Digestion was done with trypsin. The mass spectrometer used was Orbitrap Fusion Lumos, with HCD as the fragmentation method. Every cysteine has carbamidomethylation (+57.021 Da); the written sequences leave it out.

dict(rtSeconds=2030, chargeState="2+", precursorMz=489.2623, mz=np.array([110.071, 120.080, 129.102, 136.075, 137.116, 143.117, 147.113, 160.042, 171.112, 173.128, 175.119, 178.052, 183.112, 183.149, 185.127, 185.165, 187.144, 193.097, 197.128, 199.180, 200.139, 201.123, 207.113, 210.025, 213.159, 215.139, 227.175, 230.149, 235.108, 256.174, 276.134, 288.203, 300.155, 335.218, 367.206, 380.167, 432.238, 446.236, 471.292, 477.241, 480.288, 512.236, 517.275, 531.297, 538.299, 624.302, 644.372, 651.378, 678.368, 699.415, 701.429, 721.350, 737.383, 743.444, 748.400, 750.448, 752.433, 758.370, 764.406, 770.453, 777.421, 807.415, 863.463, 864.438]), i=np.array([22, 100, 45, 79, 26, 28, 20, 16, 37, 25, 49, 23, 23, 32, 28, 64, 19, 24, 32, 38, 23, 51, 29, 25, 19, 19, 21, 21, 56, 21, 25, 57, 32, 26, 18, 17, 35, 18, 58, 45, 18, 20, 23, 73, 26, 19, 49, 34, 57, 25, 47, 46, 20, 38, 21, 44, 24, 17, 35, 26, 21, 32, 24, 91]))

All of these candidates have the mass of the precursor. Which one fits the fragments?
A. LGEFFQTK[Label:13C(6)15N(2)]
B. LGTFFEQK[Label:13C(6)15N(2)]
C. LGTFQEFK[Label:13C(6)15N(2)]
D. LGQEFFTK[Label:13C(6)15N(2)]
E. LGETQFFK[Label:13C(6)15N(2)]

Choose A, LGEFFQTK[Label:13C(6)15N(2)]. Matched b and y ions by option: 7 for A, 3 for B, 3 for C, 4 for D and 5 for E.

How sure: high
Peak labels: 120.080 imm(F), 137.116 y1-H2O, 143.117 a2, 171.112 b2, 256.174 y2, 300.155 b3, 367.206 y3-NH3, 531.297 y4, 678.368 y5, 807.415 y6, 864.438 y7